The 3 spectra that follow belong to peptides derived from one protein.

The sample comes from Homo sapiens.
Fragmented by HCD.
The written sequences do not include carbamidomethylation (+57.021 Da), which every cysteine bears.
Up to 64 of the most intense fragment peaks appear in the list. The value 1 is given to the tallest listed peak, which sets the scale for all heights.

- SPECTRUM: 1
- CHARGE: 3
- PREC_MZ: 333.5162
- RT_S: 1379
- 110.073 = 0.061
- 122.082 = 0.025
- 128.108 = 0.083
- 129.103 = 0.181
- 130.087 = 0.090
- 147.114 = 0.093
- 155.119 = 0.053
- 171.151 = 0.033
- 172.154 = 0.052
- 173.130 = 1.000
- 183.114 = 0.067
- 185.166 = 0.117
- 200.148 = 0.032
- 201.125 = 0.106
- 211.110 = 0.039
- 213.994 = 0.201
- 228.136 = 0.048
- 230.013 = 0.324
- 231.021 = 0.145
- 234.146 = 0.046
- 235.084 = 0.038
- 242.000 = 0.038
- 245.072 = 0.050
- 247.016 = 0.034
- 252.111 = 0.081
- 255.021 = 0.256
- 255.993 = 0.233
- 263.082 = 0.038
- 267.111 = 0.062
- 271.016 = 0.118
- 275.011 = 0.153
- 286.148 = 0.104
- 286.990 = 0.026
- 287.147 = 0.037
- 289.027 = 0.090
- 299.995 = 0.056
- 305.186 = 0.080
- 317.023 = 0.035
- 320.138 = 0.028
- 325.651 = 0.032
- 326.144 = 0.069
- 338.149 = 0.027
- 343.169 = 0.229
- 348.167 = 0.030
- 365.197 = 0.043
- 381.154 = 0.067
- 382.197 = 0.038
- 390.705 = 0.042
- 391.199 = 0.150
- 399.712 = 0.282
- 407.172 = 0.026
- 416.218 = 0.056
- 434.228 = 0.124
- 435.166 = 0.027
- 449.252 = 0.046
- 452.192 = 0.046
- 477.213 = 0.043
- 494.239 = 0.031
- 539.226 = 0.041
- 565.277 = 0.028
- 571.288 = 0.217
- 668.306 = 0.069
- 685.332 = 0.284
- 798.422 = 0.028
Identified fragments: 110.07 immonium H, 129.10 y1-H2O, 130.09 y1-NH3, 147.11 y1, 173.13 a2, 183.11 b2-H2O, 201.13 b2, 228.14 internal-IN, 234.15 y2, 252.11 internal-NH, 267.11 internal-HE, 286.15 y5++, 305.19 y3, 320.14 internal-HEA-H2O, 338.15 internal-HEA, 343.17 y6++, 365.20 internal-INH, 381.15 internal-NHE, 390.71 y7-H2O++, 391.20 y7-NH3++, 399.71 y7++, 416.22 y4-H2O, 434.23 y4, 449.25 y8++, 452.19 internal-NHEA, 494.24 internal-INHE, 571.29 y5, 668.31 y6-NH3, 685.33 y6, 798.42 y7
Assignment: TVINHEASK - 99%

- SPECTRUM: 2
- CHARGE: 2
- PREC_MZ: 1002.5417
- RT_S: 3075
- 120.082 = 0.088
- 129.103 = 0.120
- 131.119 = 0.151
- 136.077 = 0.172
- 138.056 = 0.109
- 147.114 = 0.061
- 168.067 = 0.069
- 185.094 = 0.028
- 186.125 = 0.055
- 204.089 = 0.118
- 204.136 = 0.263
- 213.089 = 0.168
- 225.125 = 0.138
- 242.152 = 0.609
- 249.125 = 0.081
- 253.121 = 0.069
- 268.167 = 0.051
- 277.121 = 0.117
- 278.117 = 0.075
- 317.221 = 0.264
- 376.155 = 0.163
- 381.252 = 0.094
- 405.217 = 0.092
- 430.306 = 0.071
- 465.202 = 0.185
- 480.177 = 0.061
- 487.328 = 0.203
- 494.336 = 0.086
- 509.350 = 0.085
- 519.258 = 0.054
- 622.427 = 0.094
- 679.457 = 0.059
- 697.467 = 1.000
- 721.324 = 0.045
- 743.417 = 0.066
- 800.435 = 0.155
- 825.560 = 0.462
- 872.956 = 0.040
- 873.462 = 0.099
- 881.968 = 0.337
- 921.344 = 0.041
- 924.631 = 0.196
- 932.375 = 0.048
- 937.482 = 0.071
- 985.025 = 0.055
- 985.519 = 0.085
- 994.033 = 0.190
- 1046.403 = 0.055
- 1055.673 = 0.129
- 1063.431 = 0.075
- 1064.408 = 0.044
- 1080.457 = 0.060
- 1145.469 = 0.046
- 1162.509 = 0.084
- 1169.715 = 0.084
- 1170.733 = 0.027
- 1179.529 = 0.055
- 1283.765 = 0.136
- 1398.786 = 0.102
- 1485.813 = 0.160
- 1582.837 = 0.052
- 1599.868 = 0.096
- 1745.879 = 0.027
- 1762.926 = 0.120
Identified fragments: 129.10 y1-H2O, 136.08 immonium Y, 147.11 y1, 186.13 y2-H2O, 204.14 y2, 225.13 b2-NH3, 242.15 b2, 268.17 internal-PLG, 278.12 internal-YN, 317.22 y3, 381.25 internal-PLGL, 405.22 b3, 430.31 y4, 480.18 internal-YNSD, 487.33 y5, 494.34 internal-PLGLL, 519.26 b4, 697.47 y7, 721.32 b6, 743.42 y14++, 800.44 y15++, 825.56 y8, 872.96 y16-H2O++, 873.46 y16-NH3++, 881.97 y16++, 924.63 y9, 932.38 b8-NH3, 937.48 y17-NH3++, 994.03 parent-NH3++, 1055.67 y10, 1063.43 b9-NH3, 1080.46 b9, 1169.72 y11, 1179.53 b10, 1283.77 y12, 1398.79 y13, 1485.81 y14, 1582.84 y15-NH3, 1599.87 y15, 1762.93 y16
Assignment: LQYNSDNNMVKPLGLLGK - 99%

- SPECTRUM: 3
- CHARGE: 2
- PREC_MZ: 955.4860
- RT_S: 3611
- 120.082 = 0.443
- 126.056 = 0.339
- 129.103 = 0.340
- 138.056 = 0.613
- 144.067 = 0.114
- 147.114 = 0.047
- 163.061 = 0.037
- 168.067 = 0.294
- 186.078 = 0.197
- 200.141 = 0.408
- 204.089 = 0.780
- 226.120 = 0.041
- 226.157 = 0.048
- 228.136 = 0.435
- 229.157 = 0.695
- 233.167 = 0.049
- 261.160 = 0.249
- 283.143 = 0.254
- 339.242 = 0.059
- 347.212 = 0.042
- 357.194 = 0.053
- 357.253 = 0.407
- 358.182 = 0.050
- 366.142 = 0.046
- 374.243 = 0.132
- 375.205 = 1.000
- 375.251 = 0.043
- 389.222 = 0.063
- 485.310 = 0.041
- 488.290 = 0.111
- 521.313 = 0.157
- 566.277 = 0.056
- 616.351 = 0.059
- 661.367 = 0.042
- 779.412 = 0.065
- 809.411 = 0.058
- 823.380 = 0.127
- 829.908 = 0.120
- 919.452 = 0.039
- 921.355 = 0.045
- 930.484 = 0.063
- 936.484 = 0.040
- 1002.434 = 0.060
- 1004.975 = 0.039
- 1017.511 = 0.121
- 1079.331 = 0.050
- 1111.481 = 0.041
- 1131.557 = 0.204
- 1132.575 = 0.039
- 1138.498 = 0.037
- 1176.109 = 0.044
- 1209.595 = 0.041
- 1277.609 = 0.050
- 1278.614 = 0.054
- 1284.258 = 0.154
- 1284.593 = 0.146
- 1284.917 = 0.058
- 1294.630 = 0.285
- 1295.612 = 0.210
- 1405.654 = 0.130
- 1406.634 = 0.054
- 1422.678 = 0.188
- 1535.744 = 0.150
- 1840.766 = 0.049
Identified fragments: 120.08 immonium F, 200.14 a2, 226.16 internal-KP, 228.14 b2, 229.16 y2, 233.17 internal-LF-CO, 261.16 internal-LF, 339.24 y3-H2O, 347.21 a3, 357.19 b3-H2O, 357.25 y3, 358.18 b3-NH3, 375.21 b3, 389.22 internal-FLQ, 488.29 b4, 566.28 y10++, 616.35 b5, 779.41 b6, 930.48 y8, 1017.51 y9, 1131.56 y10, 1294.63 y11, 1405.65 y12-NH3, 1422.68 y12
Assignment: NLFLQYNSDNNMVKPL - 99%

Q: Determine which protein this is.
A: Retinoic acid early transcript 1E (RAET1E, Q8TD07).

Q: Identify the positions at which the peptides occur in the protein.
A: NLFLQYNSDNNMVKPL (59-74), LQYNSDNNMVKPLGLLGK (62-79), TVINHEASK (158-166).

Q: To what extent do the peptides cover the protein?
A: 30 of 263 residues; coverage 11%.